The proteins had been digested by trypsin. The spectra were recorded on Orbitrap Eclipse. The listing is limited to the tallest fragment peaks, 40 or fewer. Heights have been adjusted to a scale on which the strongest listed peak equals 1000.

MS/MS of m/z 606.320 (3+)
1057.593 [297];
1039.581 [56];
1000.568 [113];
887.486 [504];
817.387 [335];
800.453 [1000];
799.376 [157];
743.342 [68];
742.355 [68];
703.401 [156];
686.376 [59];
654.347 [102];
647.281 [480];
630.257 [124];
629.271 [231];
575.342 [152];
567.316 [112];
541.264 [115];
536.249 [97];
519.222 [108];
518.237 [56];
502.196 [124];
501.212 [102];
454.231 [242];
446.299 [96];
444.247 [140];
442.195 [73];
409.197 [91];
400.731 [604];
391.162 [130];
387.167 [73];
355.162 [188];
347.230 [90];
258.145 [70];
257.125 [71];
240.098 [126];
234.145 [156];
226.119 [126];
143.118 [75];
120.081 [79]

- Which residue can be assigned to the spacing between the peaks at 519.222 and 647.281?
  Peak-to-peak difference 128.059; matches glutamine (Q), residue mass 128.059.

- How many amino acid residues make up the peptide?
  Number of residues: 16.

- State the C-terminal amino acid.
  K, that is, lysine.

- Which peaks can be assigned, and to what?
  Imm-F at 120.081, int. PQ at 226.119, y2 at 234.145, b2-NH3 at 240.098, b2 at 257.125, int. GLS at 258.145, y3 at 347.230, int. PQE at 355.162, b3-NH3 at 387.167, int. QFD at 391.162, y7++ at 400.731, int. SPQE at 442.195, y8++ at 444.247, y4 at 446.299, int. PQEV at 454.231, b4-H2O at 501.212, b4-NH3 at 502.196, b4 at 519.222, int. PQEVI at 567.316, y5 at 575.342, b5-H2O at 629.271, b5-NH3 at 630.257, b5 at 647.281, int. PQEVIS at 654.347, y6-NH3 at 686.376, y6 at 703.401, b6-H2O at 742.355, b6-NH3 at 743.342, b7-H2O at 799.376, y7 at 800.453, b7 at 817.387, y8 at 887.486, y9 at 1000.568, y10-H2O at 1039.581, y10 at 1057.593

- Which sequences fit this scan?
  QQFDQIGLSPQEVISK, probability 99%

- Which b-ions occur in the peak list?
  b2, b4, b5 and b7.

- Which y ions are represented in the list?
  y2, y3, y4, y5, y6, y7, y8, y9 and y10.